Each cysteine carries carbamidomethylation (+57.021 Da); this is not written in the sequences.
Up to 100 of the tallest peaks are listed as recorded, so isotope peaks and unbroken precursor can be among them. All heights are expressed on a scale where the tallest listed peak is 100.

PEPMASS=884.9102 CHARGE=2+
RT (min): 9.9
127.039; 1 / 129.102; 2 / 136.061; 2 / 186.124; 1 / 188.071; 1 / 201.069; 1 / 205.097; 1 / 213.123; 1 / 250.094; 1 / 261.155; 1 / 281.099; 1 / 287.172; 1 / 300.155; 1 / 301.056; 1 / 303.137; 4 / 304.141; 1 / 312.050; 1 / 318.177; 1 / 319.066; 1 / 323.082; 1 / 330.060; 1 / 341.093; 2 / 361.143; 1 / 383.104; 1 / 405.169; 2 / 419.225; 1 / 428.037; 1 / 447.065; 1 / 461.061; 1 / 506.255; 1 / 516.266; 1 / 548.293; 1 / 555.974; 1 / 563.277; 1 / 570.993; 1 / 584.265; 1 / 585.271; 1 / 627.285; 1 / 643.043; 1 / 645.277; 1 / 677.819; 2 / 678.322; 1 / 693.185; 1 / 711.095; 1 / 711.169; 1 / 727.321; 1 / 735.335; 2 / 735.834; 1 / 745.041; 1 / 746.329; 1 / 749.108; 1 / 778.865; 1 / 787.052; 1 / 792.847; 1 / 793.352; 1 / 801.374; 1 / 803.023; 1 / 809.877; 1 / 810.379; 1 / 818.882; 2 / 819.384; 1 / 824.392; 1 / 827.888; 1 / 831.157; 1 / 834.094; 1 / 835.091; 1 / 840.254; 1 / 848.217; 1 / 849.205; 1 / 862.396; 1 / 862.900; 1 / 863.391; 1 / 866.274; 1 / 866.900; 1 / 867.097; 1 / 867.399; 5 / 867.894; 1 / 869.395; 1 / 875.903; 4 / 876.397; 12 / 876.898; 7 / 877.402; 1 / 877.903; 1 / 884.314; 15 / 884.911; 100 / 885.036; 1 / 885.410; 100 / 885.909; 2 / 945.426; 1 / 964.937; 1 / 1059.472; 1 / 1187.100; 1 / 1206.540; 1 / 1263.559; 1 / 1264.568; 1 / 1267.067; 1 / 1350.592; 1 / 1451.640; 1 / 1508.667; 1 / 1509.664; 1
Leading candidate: ALDDTERGSGGFGSTGKN (99%)
Modified residues: none; Formula: C71H113N23O30; Monoisotopic mass: 1767.8024 Da; Precursor error: +2.0 ppm; Matched intensity: 78%; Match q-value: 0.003; From protein: Deoxyuridine 5'-triphosphate nucleotidohydrolase, mitochondrial (DUT, P33316); Residues: 235-252; Neutral mass: 1767.806 Da; Residues the ladder does not order: A1-L2, T5-E6, G8-S9
Annotated peaks: [(261.155, "y_2"), (287.172, "int. TGK"), (300.155, "b_3"), (318.177, "y_3"), (419.225, "y_4"), (506.255, "y_5"), (563.277, "y_6"), (645.277, "b_6"), (677.819, "y_14²⁺"), (678.322, "y_14²⁺ isotope"), (735.335, "y_15²⁺"), (735.834, "y_15²⁺ isotope"), (792.847, "y_16²⁺"), (793.352, "y_16²⁺ isotope"), (801.374, "b_7"), (809.877, "b_17-H2O²⁺"), (810.379, "b_17-H2O²⁺ isotope"), (818.882, "b_17²⁺"), (819.384, "b_17²⁺ isotope"), (824.392, "y_9"), (875.903, "prec-H2O²⁺"), (876.397, "prec-NH3²⁺"), (876.898, "prec-NH3²⁺ isotope"), (877.402, "prec-NH3²⁺ 2nd isotope"), (877.903, "prec-NH3²⁺ 3rd isotope"), (884.911, "prec²⁺"), (885.410, "prec²⁺ isotope"), (885.909, "prec²⁺ 2nd isotope"), (945.426, "b_9"), (1059.472, "b_11"), (1206.540, "b_12"), (1263.559, "b_13"), (1264.568, "b_13 isotope"), (1350.592, "b_14"), (1451.640, "b_15"), (1508.667, "b_16"), (1509.664, "b_16 isotope")]

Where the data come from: Taxon: Homo sapiens. Peptides analyzed as is, no protease digest. The peptide ions were fragmented by HCD.